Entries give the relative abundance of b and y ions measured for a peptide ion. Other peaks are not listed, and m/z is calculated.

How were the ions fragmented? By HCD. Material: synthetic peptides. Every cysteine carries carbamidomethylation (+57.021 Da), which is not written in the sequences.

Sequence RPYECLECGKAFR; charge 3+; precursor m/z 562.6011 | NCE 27
<pre>
  738.372  100% = y6
  369.689  77% = y6^2
  578.341  75% = y5
  948.424  68% = b7
  706.298  60% = b5
  867.414  51% = y7
  819.382  49% = b6
  546.267  39% = b4
  765.347  37% = y12^2
  393.224  36% = y3
  434.211  21% = y7^2
  474.716  21% = b7^2
  353.652  20% = b5^2
  175.119  18% = y1
  289.674  18% = y5^2
  521.319  15% = y4
  570.768  12% = y9^2
  682.808  12% = b11^2
  980.498  11% = y8
  254.161  8% = b2
  490.753  8% = y8^2
</pre>

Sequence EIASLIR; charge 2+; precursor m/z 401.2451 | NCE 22
<pre>
  559.356  100% = y5
  488.319  65% = y4
  401.287  53% = y3
  288.203  31% = y2
  280.182  23% = y5^2
  175.119  14% = y1
  243.134  11% = b2
  244.663  4% = y4^2
  336.724  1% = y6^2
  672.440  1% = y6
  314.171  1% = b3
</pre>

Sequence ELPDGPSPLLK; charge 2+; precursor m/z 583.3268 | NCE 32
<pre>
  462.263  100% = y9^2
  923.520  32% = y9
  711.440  32% = y7
  826.467  25% = y8
  470.334  9% = y4
  654.419  8% = y6
  147.113  7% = y1
  243.134  7% = b2
  260.197  4% = y2
  557.366  2% = y5
  518.805  2% = y10^2
  373.281  1% = y3
  356.224  1% = y7^2
  327.713  1% = y6^2
  512.235  1% = b5
  1019.541  1% = b10
</pre>

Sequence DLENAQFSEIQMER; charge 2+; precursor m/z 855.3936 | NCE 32
<pre>
  1039.488  100% = y8
  892.419  79% = y7
  1167.546  60% = y9
  229.118  40% = b2
  1238.583  34% = y10
  543.241  31% = b5
  563.261  30% = y4
  1352.626  28% = y11
  676.345  27% = y5
  175.119  25% = y1
  435.202  19% = y3
  358.161  18% = b3
  805.387  18% = y6
  304.162  10% = y2
  472.204  9% = b4
  1481.669  8% = y12
  520.247  3% = y8^2
  671.299  3% = b6
  818.368  3% = b7
</pre>

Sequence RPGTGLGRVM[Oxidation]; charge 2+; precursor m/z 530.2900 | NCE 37
<pre>
  398.233  100% = b8^2
  166.053  35% = y1
  447.767  28% = b9^2
  903.472  26% = y9
  639.357  23% = b7
  582.336  22% = b6
  265.122  17% = y2
  806.419  12% = y8
  452.239  10% = y9^2
  254.161  7% = b2
  795.458  5% = b8
  320.182  5% = b7^2
  648.350  4% = y6
  894.527  3% = b9
  749.397  3% = y7
  478.244  3% = y4
  412.230  2% = b4
  291.672  2% = b6^2
  311.183  2% = b3
  296.168  2% = y5^2
</pre>

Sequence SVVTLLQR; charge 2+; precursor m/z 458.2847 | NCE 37
<pre>
  729.462  100% = y6
  630.393  96% = y5
  187.108  64% = b2
  529.346  40% = y4
  175.119  28% = y1
  416.262  28% = y3
  303.178  12% = y2
  387.224  1% = b4
  828.530  1% = y7
  265.176  1% = y4^2
</pre>

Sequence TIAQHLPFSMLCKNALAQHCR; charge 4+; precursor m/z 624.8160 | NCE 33
<pre>
  916.939  100% = y15^2
  671.304  60% = y5
  215.139  57% = b2
  472.209  41% = y3
  629.301  40% = y10^2
  794.879  36% = y13^2
  664.378  35% = b6
  600.267  34% = y4
  685.843  29% = y11^2
  549.285  27% = y9^2
  175.119  25% = y1
  784.388  24% = y6
  969.468  24% = y8
  761.375  22% = y19^3
  611.629  22% = y15^3
  551.294  21% = b5
  855.425  20% = y7
  973.482  20% = y16^2
  335.150  19% = y2
  695.010  18% = y17^3
  751.363  17% = y12^2
  868.413  14% = y14^2
  336.156  11% = y5^2
  485.238  10% = y8^2
  649.323  10% = y16^3
  1097.563  9% = y9
  1257.594  9% = y10
  1042.011  9% = y17^2
  419.869  9% = y10^3
  236.608  8% = y3^2
  286.176  7% = b3
  995.531  5% = b9
  414.235  5% = b4
  392.698  4% = y6^2
  457.564  4% = y11^3
  381.219  4% = b7^2
  300.637  3% = y4^2
  332.692  3% = b6^2
  276.150  3% = b5^2
  428.216  3% = y7^2
  501.244  3% = y12^3
  579.278  3% = y14^3
</pre>

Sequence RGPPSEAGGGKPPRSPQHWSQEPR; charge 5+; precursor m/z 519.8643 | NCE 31
<pre>
  634.322  100% = y17^3
  624.310  80% = b6
  801.400  70% = y13^2
  658.001  59% = y18^3
  272.172  41% = y2
  802.384  39% = y6
  495.267  37% = b5
  311.183  31% = b3
  616.305  30% = y5
  214.130  25% = b2
  615.315  22% = y16^3
  695.347  16% = b7
  534.603  13% = y13^3
  596.308  13% = y15^3
  701.016  12% = y19^3
  598.643  10% = b18^3
  730.026  8% = y20^3
  529.273  8% = y4
  470.225  6% = y7^2
  752.874  6% = y12^2
  577.301  5% = y14^3
  204.621  4% = b4^2
  348.177  4% = b7^2
  248.137  4% = b5^2
  401.696  3% = y6^2
  312.659  3% = b6^2
  175.119  3% = y1
  401.214  2% = y3
  552.957  2% = b17^3
  828.932  2% = b17^2
  376.688  2% = b8^2
  582.781  2% = y9^2
  752.369  1% = b8
  950.980  1% = y17^2
  939.443  1% = y7
  704.347  1% = y11^2
  866.411  1% = b10
  689.680  1% = b20^3
  762.377  1% = y21^3
  893.958  1% = y15^2
  408.235  1% = b4
  502.252  1% = y12^3
  448.909  1% = b14^3
</pre>

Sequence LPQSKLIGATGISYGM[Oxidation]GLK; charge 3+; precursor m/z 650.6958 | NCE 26
<pre>
  771.371  100% = y7
  941.476  31% = y9
  684.339  30% = y6
  533.816  23% = b11^2
  1066.625  20% = b11
  521.275  18% = y5
  870.472  18% = y17^2
  884.455  14% = y8
  806.442  14% = y16^2
  918.998  14% = y18^2
  590.358  13% = b12^2
  1042.524  12% = y10
  521.766  12% = y10^2
  908.556  10% = b9
  211.144  9% = b2
  633.874  9% = b13^2
  780.498  8% = b7
  505.306  7% = b10^2
  642.337  7% = y13^2
  667.414  7% = b6
  147.113  7% = y1
  442.731  7% = y8^2
  386.189  5% = y7^2
  454.782  5% = b9^2
  902.487  5% = b18^2
  1170.582  3% = y12
  1009.604  3% = b10
  317.218  3% = y3
  554.330  2% = b5
  1179.710  2% = b12
  390.753  2% = b7^2
  339.203  2% = b3
  1283.666  2% = y13
  260.197  1% = y2
</pre>

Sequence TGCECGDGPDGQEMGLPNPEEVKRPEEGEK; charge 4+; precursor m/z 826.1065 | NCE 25
<pre>
  819.410  100% = y14^2
  904.463  49% = y16^2
  969.983  26% = y17^2
  713.862  23% = y12^2
  1034.504  16% = y18^2
  780.229  12% = b7
  546.609  11% = y14^3
  448.150  8% = b4
  875.952  7% = y15^2
  608.180  7% = b5
  1363.453  7% = b13
  837.250  5% = b8
  1049.330  5% = b10
  770.884  5% = y13^2
  319.107  4% = b3
  1426.717  4% = y12
  841.399  3% = y23^3
  688.315  3% = y6
  822.392  3% = y22^3
  1234.410  3% = b12
  665.202  3% = b6
  1551.515  3% = b15
  844.416  2% = y7
  972.511  2% = y8
  1106.351  2% = b11
  333.177  2% = y3
  646.991  2% = y17^3
  462.219  1% = y4
  952.092  1% = y26^3
  898.749  1% = y25^3
  147.113  1% = y1
  879.741  1% = y24^3
  947.402  1% = b26^3
  1098.534  1% = y19^2
  1184.558  1% = y21^2
</pre>

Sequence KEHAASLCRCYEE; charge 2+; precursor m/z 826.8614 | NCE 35
<pre>
  1187.482  100% = y9
  1258.519  83% = y10
  698.293  79% = y11^2
  1116.445  61% = y8
  395.204  30% = b3
  1029.413  27% = y7
  466.241  25% = b4
  916.329  24% = y6
  762.814  14% = y12^2
  1395.578  14% = y11
  537.278  13% = b5
  756.298  10% = y5
  258.145  10% = b2
  688.814  8% = b11^2
  148.060  7% = y1
  607.282  5% = b10^2
  624.310  5% = b6
  527.267  5% = b9^2
  737.394  4% = b7
  449.216  4% = b8^2
</pre>

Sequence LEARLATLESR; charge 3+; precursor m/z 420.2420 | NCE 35
<pre>
  573.317  100% = y10^2
  508.796  91% = y9^2
  262.151  42% = y2
  175.119  25% = y1
  391.194  22% = y3
  605.325  15% = y5
  755.441  14% = b7
  504.278  13% = y4
  676.362  10% = y6
  789.446  8% = y7
  243.134  8% = b2
  470.272  6% = b4
  654.393  5% = b6
  583.356  4% = b5
  235.640  2% = b4^2
</pre>

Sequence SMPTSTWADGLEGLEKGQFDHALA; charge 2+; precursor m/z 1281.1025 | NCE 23
<pre>
  1172.066  100% = y22^2
  1236.579  66% = b23^2
  1180.037  43% = b22^2
  1584.802  31% = y15
  1144.518  21% = b21^2
  1285.654  19% = y12
  977.403  17% = b9
  858.410  13% = y8
  1237.586  13% = y23^2
  411.235  13% = y4
  1414.696  10% = y13
  1770.866  10% = y17
  1115.548  9% = y10
  978.976  9% = y18^2
  986.505  9% = y9
  1699.829  8% = y16
  1073.016  8% = y20^2
  673.330  5% = y6
  1029.500  5% = y19^2
  1276.551  5% = b12
  791.339  5% = b7
  1956.945  5% = y18
  526.262  5% = y5
  1147.509  4% = b11
  862.376  4% = b8
  1228.632  4% = y11
  605.260  4% = b6
  1575.700  4% = b15
  1527.780  3% = y14
  792.904  3% = y15^2
  1703.795  3% = b16
  1333.573  2% = b13
  801.389  2% = y7
  504.212  2% = b5
  1034.425  2% = b10
  417.180  2% = b4
  1888.875  2% = b18
  1446.657  1% = b14
  1123.540  1% = y21^2
</pre>